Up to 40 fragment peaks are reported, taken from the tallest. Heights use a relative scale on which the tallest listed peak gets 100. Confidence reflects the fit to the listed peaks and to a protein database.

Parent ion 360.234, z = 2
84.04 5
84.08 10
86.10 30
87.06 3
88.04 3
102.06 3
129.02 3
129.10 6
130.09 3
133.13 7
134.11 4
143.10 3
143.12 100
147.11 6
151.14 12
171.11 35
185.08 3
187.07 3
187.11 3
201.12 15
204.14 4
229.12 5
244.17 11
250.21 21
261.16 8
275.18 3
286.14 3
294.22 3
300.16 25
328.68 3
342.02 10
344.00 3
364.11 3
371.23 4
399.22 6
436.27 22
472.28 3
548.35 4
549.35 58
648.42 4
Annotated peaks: {"84.04": "Imm-E-H2O", "86.10": "Imm-L/I", "102.06": "Imm-E", "133.13": "y1-H2O+", "134.11": "y1-NH3+", "143.12": "a2+", "151.14": "y1+", "171.11": "b2+", "187.07": "internal-GE", "201.12": "internal-EV-CO", "229.12": "internal-EV", "250.21": "y2+", "275.18": "y5++", "286.14": "internal-GEV", "300.16": "internal-LGE", "399.22": "internal-VLGE", "436.27": "y4+", "549.35": "y5+", "648.42": "y6+"}
First choice: AVLGEVK(+4.03) (99%)
Modifications: a SILAC label on K7
Calculated monoisotopic mass: 718.4527 Da
Matched intensity: 79%
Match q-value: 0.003
Precursor neutral mass: 718.453 Da

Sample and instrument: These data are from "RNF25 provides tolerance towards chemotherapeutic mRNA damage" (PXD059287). The biological source of the sample is Homo sapiens. Conditions of this sample: strain: HAP1; material: cells; dose: 5 µM; time: 4 hours; extract: diGly (ubiquitin remnant) peptide enrichment. The proteins had been digested by trypsin. Instrument = Q Exactive Plus; fragmentation = HCD.